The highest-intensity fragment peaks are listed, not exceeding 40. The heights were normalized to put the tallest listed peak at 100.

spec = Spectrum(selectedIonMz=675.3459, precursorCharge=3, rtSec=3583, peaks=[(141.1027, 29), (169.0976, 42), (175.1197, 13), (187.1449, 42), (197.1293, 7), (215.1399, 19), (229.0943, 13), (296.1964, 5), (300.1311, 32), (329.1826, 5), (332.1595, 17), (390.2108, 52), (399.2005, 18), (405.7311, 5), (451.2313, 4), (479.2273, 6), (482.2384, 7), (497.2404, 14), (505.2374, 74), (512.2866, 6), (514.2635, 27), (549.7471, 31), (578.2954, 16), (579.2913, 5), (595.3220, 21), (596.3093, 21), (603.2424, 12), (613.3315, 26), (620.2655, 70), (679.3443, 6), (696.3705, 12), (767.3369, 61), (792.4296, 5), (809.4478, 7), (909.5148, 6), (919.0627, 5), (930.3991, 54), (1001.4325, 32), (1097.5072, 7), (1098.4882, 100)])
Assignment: TINNAVITVPAYFN(deam)DSQR, confident
Modifications: deamidation on N14
Molecular formula: C89H138N24O30
Theoretical neutral mass: 2023.0011 Da
Mass error: +7.3 ppm
Intensity explained: 91%
Bonds covered: 12 of 17
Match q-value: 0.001
Marked peaks: 175.1197 is y1; 390.2108 is y3; 505.2374 is y4; 620.2655 is y5; 767.3369 is y6; 930.3991 is y7; 1001.4325 is y8; 1098.4882 is y9; 549.7471 is y9^2; 215.1399 is b2; 329.1826 is b3; 514.2635 is b5; 613.3315 is b6; 603.2424 is y5-NH3; 197.1293 is b2-H2O; 497.2404 is b5-NH3; 595.3220 is b6-H2O; 596.3093 is b6-NH3; 809.4478 is b8-H2O; 909.5148 is b9-NH3; 187.1449 is a2; 141.1027 is int. PA-CO; 169.0976 is int. PA; 229.0943 is int. NN; 300.1311 is int. NNA; 332.1595 is int. PAY; 399.2005 is int. NNAV; 479.2273 is int. PAYF

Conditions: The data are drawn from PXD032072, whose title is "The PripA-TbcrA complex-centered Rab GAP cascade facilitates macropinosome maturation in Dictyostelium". The sample derives from Dictyostelium discoideum. The proteins underwent trypsin digestion. MS2 spectra: HCD, acquired on Q Exactive.